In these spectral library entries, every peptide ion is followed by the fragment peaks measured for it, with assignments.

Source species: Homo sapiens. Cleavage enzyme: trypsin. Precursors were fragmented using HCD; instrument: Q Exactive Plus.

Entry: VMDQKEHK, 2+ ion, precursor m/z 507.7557
72.081	93	imm. V
80.975	6	?
84.081	23	imm. K-17
97.728	7	?
101.107	6	imm. K
104.053	10	imm. M
129.102	38	y1-18
130.086	7	y1-17
147.112	36	y1
155.117	67	?
203.121	100	a2
231.115	22	b2
246.181	8	?
266.160	10	y2-18
284.170	10	y2
346.144	9	b3
392.700	20	y6^2
449.216	8	y7-18^2
449.714	11	?
458.220	53	y7^2
669.367	7	y5
731.290	17	?
766.374	8	y6-18
771.331	20	?
784.391	74	y6
886.404	7	?
915.425	25	y7
Conf.: near certain

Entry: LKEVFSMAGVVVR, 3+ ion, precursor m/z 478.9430
101.071	5	internal AG-28
102.055	7	imm. E
104.053	62	imm. M
110.071	11	?
120.081	65	imm. F
129.066	5	internal AG
129.102	51	internal GV-28
130.086	5	?
136.076	15	?
143.081	7	?
147.112	7	?
157.097	8	internal GV
157.133	15	?
158.092	4	y1-17
159.091	5	?
171.149	8	internal VV-28
173.129	2	?
175.119	35	y1
183.112	4	?
185.128	9	?
185.165	6	?
187.144	5	?
191.085	7	internal SM-28
199.144	6	internal VV
199.181	6	?
201.123	11	internal EV-28
203.085	2	internal MA
215.138	7	?
219.080	4	internal SM
228.134	7	internal AGV
229.118	6	internal EV
235.107	5	internal FS
242.186	6	b2
243.133	5	?
244.165	12	?
256.165	7	internal GVV
257.160	10	y2-17
274.187	23	y2
327.204	4	internal AGVV
356.227	5	y3-17
371.224	5	b3
371.716	2	?
373.255	63	y3
380.225	2	?
385.207	4	?
472.324	21	y4
529.346	100	y5
587.385	7	?
591.307	2	?
600.383	74	y6
617.359	2	b5
659.386	3	?
686.378	8	b6-18
704.401	14	b6
705.395	5	?
731.423	10	y7
736.366	2	?
744.443	5	?
757.486	2	?
772.456	5	?
818.442	5	?
835.440	9	b7
836.426	2	?
963.490	4	b9
Conf.: near certain

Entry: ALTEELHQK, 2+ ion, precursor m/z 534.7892
74.061	4	imm. T
84.045	3	imm. E-18
84.081	15	imm. K-17
86.097	69	imm. L/I
87.056	3	?
97.728	3	?
98.061	8	?
101.071	9	imm. Q
102.055	9	imm. E
110.072	16	imm. H
120.081	4	?
129.066	5	?
129.102	23	y1-18
130.086	4	y1-17
136.076	3	?
141.066	2	?
147.113	19	y1
157.134	100	a2
157.147	3	?
175.120	3	?
185.128	36	b2
187.071	4	?
187.144	3	?
190.054	17	?
201.123	3	?
203.103	9	internal TE-28
210.026	22	?
213.086	3	internal TE-18
217.082	3	?
231.098	8	internal TE
240.135	2	?
244.093	3	?
257.161	4	y2-18
258.109	5	?
258.145	13	y2-17
266.122	3	internal HQ
268.166	3	b3-18
275.172	8	y2
286.178	3	b3
307.144	3	?
360.140	3	internal TEE
383.199	4	y6-18^2
412.229	16	y3
433.722	11	y7-18^2
442.256	8	?
442.726	18	y7^2
466.246	3	?
490.265	3	y8-18^2
499.270	4	y8^2
525.312	10	y4
525.777	8	prec-18^2
526.709	3	?
610.281	4	?
644.815	3	?
646.353	3	?
654.355	17	y5
713.351	8	?
732.389	4	?
738.342	4	?
783.398	15	y6
884.447	58	y7
Conf.: near certain